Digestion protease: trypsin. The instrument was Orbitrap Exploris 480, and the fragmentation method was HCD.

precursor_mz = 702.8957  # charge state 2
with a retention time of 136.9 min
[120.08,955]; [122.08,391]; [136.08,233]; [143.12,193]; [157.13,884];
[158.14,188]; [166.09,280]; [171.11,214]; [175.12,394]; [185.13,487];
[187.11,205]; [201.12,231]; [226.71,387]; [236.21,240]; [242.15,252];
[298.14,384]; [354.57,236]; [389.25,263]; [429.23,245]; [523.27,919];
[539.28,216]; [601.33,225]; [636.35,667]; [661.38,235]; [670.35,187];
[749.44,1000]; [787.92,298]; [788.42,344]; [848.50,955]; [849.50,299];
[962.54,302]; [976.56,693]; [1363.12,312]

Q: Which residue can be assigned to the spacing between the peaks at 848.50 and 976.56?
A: Between the peaks lies a gap of 128.06, matching glutamine (Q), for which the residue mass is 128.06.

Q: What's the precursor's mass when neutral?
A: Neutral mass: 1403.777 Da; formula: (m/z − 1.00728) × 2.

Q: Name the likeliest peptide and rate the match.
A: {"VSELQVLLGYAGR": "very strong"}

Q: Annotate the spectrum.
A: {"y1": 175.12, "y5": 523.27, "y6": 636.35, "y7": 749.44, "y8": 848.50, "y9": 976.56, "b2": 187.11, "b4": 429.23, "y11-NH3++": 601.33, "b3-H2O": 298.14, "b5-H2O": 539.28, "int. LG-CO": 143.12, "int. LG": 171.11, "int. LQ": 242.15, "imm(Y)": 136.08}

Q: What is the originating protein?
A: E3 SUMO-protein ligase PIAS1 (PIAS1, O75925), residues 16 to 28.

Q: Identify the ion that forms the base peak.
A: The peak at m/z 749.44 belongs to y7, i.e. the last 7 residues (LLGYAGR), charge 1+.

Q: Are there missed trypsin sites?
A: No.

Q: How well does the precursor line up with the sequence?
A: Error in ppm: -0.3 (calculated m/z 702.8959).